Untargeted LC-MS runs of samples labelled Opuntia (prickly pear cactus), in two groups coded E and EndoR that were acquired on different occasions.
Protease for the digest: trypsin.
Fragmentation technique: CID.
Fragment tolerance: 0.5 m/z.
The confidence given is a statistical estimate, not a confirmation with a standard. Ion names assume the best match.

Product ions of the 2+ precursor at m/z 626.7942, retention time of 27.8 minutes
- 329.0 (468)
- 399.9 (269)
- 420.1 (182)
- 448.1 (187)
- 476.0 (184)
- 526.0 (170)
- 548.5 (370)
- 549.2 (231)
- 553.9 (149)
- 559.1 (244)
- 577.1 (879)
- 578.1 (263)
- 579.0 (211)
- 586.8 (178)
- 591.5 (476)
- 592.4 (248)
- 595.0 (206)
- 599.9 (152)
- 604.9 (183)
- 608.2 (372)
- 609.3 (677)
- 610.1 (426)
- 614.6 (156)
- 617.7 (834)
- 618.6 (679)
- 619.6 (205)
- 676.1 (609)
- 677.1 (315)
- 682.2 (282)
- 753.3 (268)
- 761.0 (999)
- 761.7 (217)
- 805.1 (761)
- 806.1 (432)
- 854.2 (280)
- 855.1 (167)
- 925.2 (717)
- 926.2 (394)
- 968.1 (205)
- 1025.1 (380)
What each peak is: 476.0 y4; 676.1 y6; 805.1 y7; 548.5 y10(2+); 448.1 b5; 420.1 a5; 559.1 b6-18 or y5-18; 577.1 y5 or b6; 617.7 precursor-18(2+); 677.1 y6 13C; 806.1 y7 13C
Sequence: VGAGYEVTDGER
Estimated confidence: high
Not ruled out: none
Modifications: none; Mass error: +0.6 ppm; Intensity explained: 34%; Residues whose order the peaks leave open: V1-G2, A3-Y5, V7-T8, D9-R12